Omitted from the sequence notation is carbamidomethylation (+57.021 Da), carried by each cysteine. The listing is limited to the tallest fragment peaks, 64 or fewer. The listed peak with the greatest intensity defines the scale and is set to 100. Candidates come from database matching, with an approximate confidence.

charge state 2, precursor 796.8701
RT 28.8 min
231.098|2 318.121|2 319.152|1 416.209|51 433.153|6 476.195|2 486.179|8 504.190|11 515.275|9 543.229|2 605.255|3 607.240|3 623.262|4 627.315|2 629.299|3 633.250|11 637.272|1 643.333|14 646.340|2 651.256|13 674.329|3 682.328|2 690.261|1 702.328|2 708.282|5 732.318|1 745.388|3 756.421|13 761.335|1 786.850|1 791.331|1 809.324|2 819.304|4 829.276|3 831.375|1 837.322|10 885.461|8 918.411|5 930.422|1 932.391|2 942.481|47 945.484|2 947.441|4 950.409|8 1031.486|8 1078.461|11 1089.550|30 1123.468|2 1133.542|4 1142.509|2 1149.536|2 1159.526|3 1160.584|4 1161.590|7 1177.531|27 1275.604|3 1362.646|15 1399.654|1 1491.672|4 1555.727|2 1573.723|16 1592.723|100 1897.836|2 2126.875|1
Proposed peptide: TESDAFGEIQVPGDK
Confidence: 99%
Modifications: none
Molecular formula: C68H105N17O27
Calculated mass: 1591.7366 Da
Precursor mass error: -6.9 ppm
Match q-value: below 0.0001
Protein match: fumarate hydratase (PDIGIT_LOCUS1546, A0A9W4U513)
Protein's organism: Periconia digitata
Interpreted peaks:
y4: 416.209
y5: 515.275
y6: 643.333
y7: 756.421
y8: 885.461
y9: 942.481
y10: 1089.550
y11: 1160.584
y12: 1275.604
y13: 1362.646
y14: 1491.672
b2: 231.098
b4: 433.153
b5: 504.190
b6: 651.256
b7: 708.282
b8: 837.322
b9: 950.409
b10: 1078.461
b11: 1177.531
y12-H2O^2: 629.299
b5-H2O: 486.179
b6-H2O: 633.250
b7-H2O: 690.261
b8-H2O: 819.304
b9-H2O: 932.391
b11-H2O: 1159.526
a5: 476.195
a6: 623.262
a8: 809.324
a11: 1149.536
precursor: 1592.723

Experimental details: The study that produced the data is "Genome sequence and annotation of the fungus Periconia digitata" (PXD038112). Origin (species): Periconia digitata. Recorded for this sample: strain: Y3 (CNCM I-4278); material: mycelium. Enzyme used for proteolysis: trypsin. Data acquired on timsTOF Pro.